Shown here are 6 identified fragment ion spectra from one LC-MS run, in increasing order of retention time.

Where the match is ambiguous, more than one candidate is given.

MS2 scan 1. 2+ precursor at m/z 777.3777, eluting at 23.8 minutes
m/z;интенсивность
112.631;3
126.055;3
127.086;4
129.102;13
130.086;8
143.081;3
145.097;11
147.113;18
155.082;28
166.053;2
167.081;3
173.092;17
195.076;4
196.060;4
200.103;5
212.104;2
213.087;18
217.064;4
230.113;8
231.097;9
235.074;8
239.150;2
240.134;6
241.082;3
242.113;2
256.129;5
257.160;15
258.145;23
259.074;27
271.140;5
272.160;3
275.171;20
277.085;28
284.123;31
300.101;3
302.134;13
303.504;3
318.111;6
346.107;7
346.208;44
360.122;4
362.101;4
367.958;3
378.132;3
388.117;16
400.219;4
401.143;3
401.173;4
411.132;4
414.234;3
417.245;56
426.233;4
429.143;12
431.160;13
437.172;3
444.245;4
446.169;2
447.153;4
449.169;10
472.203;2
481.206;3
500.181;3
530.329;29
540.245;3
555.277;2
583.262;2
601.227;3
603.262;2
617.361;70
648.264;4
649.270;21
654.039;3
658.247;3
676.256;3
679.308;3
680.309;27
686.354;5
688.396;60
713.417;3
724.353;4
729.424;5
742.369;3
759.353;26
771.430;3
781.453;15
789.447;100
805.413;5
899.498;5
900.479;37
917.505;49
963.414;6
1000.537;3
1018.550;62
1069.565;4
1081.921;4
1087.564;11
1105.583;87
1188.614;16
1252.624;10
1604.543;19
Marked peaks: 147.113 y1 | 275.171 y2 | 346.208 y3 | 417.245 y4 | 530.329 y5 | 617.361 y6 | 688.396 y7 | 789.447 y8 | 917.505 y9 | 1018.550 y10 | 1105.583 y11 | 1252.624 y12 | 173.092 b2 | 302.134 b3 | 449.169 b4 | 129.102 y1-H2O | 130.086 y1-NH3 | 257.160 y2-H2O | 258.145 y2-NH3 | 400.219 y4-NH3 | 771.430 y8-H2O | 899.498 y9-H2O | 900.479 y9-NH3 | 1000.537 y10-H2O | 1087.564 y11-H2O | 1188.614 y12-CH4SO | 155.082 b2-H2O | 284.123 b3-H2O | 431.160 b4-H2O | 472.203 b5-CH4SO | 145.097 a2 | 143.081 int. AA | 200.103 int. AQ | 212.104 int. TQ-H2O | 213.087 int. TE-H2O | 217.064 int. M[+15.9949]S-H2O | 230.113 int. TQ | 231.097 int. TE | 235.074 int. M[+15.9949]S | 259.074 int. EM[+15.9949]-H2O | 271.140 int. AAQ | 272.160 int. ASL | 277.085 int. EM[+15.9949] | 360.122 int. TEM[+15.9949]-H2O | 378.132 int. TEM[+15.9949]
Shortlist: {"ATEM[+15.9949]STQTASLAAQK": "99%"}
Precursor neutral mass: 1552.741 Da

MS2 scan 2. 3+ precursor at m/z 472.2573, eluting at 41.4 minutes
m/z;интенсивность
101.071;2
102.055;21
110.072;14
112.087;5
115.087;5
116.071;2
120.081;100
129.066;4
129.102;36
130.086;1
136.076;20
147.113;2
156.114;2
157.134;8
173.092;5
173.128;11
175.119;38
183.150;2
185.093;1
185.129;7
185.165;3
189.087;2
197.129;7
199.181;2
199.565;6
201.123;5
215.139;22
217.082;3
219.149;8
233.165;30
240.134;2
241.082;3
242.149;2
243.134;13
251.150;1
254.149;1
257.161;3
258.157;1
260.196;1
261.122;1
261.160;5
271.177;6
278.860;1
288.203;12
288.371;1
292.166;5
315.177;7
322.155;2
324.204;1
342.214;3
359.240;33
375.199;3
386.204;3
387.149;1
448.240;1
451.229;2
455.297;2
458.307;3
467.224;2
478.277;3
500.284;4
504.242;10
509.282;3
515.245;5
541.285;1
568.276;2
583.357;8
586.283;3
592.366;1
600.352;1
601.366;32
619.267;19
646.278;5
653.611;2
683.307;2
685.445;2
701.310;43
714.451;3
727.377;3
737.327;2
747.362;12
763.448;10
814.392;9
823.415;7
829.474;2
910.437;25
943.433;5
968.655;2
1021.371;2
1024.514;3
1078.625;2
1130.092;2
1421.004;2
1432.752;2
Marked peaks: 175.119 y1 | 288.203 y2 | 359.240 y3 | 601.366 y5 | 714.451 y6 | 829.474 y7 | 257.161 b2 | 386.204 b3 | 515.245 b4 | 586.283 b5 | 701.310 b6 | 814.392 b7 | 943.433 b8 | 271.177 y2-NH3 | 342.214 y3-NH3 | 455.297 y4-NH3 | 583.357 y5-H2O | 240.134 b2-NH3 | 120.081 b2-H2O²⁺ | 185.093 b3-NH3²⁺ | 568.276 b5-H2O | 157.134 int. LA-CO | 185.129 int. LA | 215.139 int. LE-CO | 243.134 int. LE | 387.149 int. QEE | 101.071 imm. Q | 102.055 imm. E | 112.087 imm. R-NH3
Shortlist: {"KQEEADLELALR": "99%"}
Precursor neutral mass: 1413.750 Da

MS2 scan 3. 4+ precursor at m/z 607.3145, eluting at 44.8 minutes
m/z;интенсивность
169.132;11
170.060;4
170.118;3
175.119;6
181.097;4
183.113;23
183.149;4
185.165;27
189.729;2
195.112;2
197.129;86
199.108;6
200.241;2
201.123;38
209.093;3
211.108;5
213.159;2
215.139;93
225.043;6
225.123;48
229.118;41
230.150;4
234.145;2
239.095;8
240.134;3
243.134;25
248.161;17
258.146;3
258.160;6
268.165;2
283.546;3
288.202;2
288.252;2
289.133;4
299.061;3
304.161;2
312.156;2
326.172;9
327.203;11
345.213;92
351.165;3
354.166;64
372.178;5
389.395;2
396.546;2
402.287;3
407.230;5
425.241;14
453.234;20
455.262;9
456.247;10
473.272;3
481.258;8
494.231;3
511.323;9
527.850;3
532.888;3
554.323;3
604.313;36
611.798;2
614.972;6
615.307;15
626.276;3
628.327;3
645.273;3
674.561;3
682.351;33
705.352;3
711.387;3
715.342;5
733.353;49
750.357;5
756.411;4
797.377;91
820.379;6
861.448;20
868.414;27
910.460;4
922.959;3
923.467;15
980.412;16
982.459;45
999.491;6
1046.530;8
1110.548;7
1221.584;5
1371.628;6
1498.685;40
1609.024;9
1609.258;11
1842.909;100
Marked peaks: 248.161 y2 | 345.213 y3 | 473.272 y4 | 604.313 y5 | 733.353 y6 | 861.448 y7 | 1046.530 y9 | 1842.909 y16 | 614.972 y16³⁺ | 243.134 b2 | 372.178 b3 | 230.150 y2-H2O | 327.203 y3-H2O | 455.262 y4-H2O | 456.247 y4-NH3 | 715.342 y6-H2O | 225.123 b2-H2O | 354.166 b3-H2O | 453.234 b4-H2O | 215.139 a2 | 169.132 int. PV-CO | 181.097 int. PT-H2O | 185.165 int. VI-CO | 197.129 int. PV | 199.108 int. PT | 201.123 int. EV-CO | 211.108 int. EV-H2O | 213.159 int. VI | 229.118 int. EV | 240.134 int. KE-H2O | 258.146 int. KE | 312.156 int. PVD | 425.241 int. IPVD | 682.351 int. PVDRVD
Shortlist: {"ELEVIPVDRVDDANKEMQPTK": "99%"}
Precursor neutral mass: 2425.229 Da

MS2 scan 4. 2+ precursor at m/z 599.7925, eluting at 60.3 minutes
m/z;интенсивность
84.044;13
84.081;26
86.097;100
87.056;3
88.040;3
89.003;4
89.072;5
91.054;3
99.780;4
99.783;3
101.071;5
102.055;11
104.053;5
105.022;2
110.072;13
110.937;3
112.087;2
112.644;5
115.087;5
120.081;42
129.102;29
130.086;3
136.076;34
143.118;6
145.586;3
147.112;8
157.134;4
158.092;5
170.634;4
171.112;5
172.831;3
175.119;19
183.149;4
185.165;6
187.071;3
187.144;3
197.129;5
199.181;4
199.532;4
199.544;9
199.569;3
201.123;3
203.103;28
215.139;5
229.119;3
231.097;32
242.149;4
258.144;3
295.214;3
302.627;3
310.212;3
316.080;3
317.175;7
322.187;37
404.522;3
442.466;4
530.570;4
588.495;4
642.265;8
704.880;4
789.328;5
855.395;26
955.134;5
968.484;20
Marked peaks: 175.119 y1 | 322.187 y2 | 855.395 y7 | 968.484 y8 | 231.097 b2 | 158.092 y1-NH3 | 203.103 a2 | 201.123 int. LS | 229.119 int. LD | 84.044 imm. E-H2O | 86.097 imm. L/I | 88.040 imm. D | 102.055 imm. E | 104.053 imm. M | 112.087 imm. R-NH3 | 120.081 imm. F
Shortlist: {"TELSSMLDFR": "90%"}
Precursor neutral mass: 1197.570 Da

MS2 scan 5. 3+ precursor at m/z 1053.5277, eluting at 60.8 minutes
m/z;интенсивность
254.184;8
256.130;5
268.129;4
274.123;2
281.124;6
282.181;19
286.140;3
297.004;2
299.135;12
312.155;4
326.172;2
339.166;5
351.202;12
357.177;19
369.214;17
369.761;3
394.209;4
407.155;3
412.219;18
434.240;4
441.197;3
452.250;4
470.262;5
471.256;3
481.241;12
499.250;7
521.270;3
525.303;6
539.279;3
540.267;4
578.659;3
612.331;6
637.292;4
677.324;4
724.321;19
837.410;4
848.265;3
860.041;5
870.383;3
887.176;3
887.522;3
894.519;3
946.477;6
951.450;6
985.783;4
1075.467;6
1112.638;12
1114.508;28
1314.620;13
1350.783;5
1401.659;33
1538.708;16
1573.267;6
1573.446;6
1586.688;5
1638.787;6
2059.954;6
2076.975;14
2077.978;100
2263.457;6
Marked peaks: 637.292 y6 | 724.321 y7 | 837.410 y8 | 951.450 y9 | 1114.508 y10 | 1314.620 y12 | 1401.659 y13 | 1538.708 y14 | 2077.978 y19 | 286.140 b3 | 357.177 b4 | 470.262 b5 | 2059.954 y19-H2O | 268.129 b3-H2O | 339.166 b4-H2O | 452.250 b5-H2O | 539.279 b6-H2O | 281.124 int. SPN-H2O | 282.181 int. PAI | 299.135 int. SPN | 312.155 int. PVD | 369.214 int. PAIS | 412.219 int. ISPN | 441.197 int. PVDE | 525.303 int. PNSLI | 540.267 int. PVDEV | 677.324 int. PVDEVH
Shortlist: {"STPAISPNSLIPVDEVHSTVYNISSSSNSR": "90%"}
Precursor neutral mass: 3157.561 Da

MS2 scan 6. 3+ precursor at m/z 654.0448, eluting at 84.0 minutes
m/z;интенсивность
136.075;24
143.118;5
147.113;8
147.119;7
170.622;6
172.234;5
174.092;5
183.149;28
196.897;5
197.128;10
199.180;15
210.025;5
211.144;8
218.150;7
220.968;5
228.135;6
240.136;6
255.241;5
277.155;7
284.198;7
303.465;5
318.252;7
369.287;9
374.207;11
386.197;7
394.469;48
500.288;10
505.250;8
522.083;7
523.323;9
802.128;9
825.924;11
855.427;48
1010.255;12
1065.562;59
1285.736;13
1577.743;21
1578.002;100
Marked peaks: 147.113 y1 | 218.150 y2 | 855.427 y7 | 1065.562 y9 | 284.198 b3 | 199.180 a2 | 374.207 int. PLY | 505.250 int. PLYM | 136.075 imm. Y
Shortlist: {"LLGIASVQIPLYMITEAK": "90%"}
Precursor neutral mass: 1959.113 Da

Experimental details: Material from Schistosoma mansoni was analysed. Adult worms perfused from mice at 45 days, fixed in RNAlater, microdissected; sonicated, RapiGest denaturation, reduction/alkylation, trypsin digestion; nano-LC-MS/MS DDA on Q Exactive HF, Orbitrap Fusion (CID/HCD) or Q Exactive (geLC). Recorded for this sample: material: esophageal fragment; time: adult, 45 days after mouse infection. Cleavage enzyme: trypsin.